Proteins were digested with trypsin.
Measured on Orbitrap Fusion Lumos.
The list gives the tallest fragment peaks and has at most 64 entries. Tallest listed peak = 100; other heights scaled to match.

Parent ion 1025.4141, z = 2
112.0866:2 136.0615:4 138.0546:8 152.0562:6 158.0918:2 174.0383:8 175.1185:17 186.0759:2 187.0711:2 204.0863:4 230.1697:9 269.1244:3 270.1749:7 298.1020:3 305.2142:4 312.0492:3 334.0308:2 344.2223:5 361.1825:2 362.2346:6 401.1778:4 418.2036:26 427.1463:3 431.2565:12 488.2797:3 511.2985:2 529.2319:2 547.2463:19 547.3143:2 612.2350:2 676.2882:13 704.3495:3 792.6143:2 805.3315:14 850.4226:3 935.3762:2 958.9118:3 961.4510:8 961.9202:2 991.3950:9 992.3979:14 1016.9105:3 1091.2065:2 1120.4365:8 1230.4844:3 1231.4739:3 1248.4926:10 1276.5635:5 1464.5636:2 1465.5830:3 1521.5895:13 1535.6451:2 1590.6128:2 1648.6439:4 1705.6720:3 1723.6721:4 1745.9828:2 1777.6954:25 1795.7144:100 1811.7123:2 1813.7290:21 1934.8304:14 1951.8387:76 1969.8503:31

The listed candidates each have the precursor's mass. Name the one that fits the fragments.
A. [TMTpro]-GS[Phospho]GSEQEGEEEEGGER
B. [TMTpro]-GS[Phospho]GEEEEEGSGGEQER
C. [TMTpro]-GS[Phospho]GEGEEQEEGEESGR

Choice A ([TMTpro]-GS[Phospho]GSEQEGEEEEGGER).

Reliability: 0.99
Marked peaks: y4 418.2036 | y5 547.2463 | y1 175.1185 | y7 805.3315 | y6 676.2882 | y14 1521.5895 | b2-H3PO4 431.2565 | y11 1248.4926 | y9 991.3950 | y10 1120.4365 | b7-H3PO4 961.4510 | b1 362.2346 | b10-H3PO4 1276.5635 | y4-NH3 401.1778 | intact tag 305.2142 | y11-NH3 1231.4739 | b5-H3PO4 704.3495 | b3-H3PO4 488.2797 | y11-H2O 1230.4844 | y1-NH3 158.0918 | y13 1464.5636 | y15-H3PO4 1590.6128 | b2 529.2319 | immonium R-NH3 112.0866 | y3 361.1825